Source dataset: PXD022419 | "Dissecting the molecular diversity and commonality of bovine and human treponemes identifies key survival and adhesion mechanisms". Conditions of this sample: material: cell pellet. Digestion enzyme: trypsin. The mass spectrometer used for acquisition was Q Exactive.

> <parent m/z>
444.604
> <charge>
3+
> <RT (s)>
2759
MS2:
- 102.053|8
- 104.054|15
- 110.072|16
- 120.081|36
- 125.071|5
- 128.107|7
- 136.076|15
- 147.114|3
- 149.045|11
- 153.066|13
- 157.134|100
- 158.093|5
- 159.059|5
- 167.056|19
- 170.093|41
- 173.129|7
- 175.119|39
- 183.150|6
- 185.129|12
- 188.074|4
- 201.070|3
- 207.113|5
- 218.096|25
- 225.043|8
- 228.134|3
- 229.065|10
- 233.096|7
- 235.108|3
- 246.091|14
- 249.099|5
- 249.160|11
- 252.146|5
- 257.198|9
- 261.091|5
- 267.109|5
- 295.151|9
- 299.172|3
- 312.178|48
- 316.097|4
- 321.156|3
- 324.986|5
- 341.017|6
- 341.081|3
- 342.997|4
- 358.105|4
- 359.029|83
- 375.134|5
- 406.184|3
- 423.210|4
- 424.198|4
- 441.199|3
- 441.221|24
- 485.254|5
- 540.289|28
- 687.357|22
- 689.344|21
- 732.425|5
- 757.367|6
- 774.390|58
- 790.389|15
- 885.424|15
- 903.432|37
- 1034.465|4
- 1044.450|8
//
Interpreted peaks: 147.114 y(1), 732.425 y(7), 249.160 a(2), 136.076 immonium Y
Top candidate: IYIPIKADGITK
Probability: 60%
Neutral mass: 1330.790 Da
Further peaks fit a co-eluting peptide: AINMESFVEHR/3 at m/z 444.88, with 175.119 y(1), 185.129 b(2), 299.172 b(3), 312.178 y(2), 441.221 y(3), 540.289 y(4), 687.357 y(5), 774.390 y(6), 903.432 y(7), 1034.465 y(8)